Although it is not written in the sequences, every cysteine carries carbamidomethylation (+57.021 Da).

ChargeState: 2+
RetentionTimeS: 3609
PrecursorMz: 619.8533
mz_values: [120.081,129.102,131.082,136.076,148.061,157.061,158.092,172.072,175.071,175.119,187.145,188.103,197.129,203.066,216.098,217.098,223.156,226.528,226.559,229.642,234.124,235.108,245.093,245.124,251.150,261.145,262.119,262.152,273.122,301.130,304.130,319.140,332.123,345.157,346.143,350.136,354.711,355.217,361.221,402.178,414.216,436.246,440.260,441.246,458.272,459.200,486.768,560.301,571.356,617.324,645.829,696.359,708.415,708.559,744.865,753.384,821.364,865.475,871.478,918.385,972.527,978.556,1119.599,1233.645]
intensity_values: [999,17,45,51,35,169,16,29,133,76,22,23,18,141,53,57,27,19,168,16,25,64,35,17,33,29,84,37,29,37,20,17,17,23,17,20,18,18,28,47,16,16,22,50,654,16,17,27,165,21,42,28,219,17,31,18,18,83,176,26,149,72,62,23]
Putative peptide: KPLPDSVQILE
Match confidence: speculative
Alternatives: none
Annotated peaks: 148.061 y1, 261.145 y2, 865.475 b8, 978.556 b9

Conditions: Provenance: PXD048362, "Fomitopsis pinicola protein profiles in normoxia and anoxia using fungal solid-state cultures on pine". Sample organism: Fomitopsis pinicola. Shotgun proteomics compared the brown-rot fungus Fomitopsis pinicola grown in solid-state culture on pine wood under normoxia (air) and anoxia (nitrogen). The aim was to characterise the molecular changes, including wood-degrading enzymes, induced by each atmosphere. For digestion, trypsin was used. Data acquired on Orbitrap Exploris 480.